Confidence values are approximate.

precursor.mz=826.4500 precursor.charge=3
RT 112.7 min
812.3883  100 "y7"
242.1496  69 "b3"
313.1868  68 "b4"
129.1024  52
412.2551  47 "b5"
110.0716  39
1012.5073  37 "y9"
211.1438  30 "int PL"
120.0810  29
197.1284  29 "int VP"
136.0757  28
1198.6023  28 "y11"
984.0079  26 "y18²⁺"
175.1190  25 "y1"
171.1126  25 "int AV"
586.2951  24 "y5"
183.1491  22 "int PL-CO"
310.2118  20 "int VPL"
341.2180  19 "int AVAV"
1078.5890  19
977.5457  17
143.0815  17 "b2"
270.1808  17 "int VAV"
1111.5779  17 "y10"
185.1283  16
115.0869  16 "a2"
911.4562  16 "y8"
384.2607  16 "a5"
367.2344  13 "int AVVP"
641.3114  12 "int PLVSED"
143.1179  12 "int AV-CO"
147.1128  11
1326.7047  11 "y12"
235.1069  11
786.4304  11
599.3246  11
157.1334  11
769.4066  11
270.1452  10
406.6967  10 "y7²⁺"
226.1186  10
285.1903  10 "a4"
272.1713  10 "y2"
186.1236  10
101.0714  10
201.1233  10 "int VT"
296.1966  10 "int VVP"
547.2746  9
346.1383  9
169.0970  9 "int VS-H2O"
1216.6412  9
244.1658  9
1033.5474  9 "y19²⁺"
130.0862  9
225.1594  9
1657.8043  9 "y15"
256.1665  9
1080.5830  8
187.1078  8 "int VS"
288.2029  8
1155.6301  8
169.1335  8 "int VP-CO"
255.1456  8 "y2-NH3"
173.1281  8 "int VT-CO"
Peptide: AAVAVVPLVSEDKSVTVPEAENPR
Confidence in the match: 0.99
Elemental formula: C108H181N29O37
Theoretical neutral mass: 2476.3173 Da
Intensity explained: 68%
Bond coverage: 15 of 23
Protein's organism: Homo sapiens
Precursor neutral mass: 2476.328 Da
Residues whose order the peaks leave open: P7-V9, S10-D12, P18-E19, A20-N22

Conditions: Species of origin: Homo sapiens. Cleaved with trypsin. Precursors were fragmented using HCD.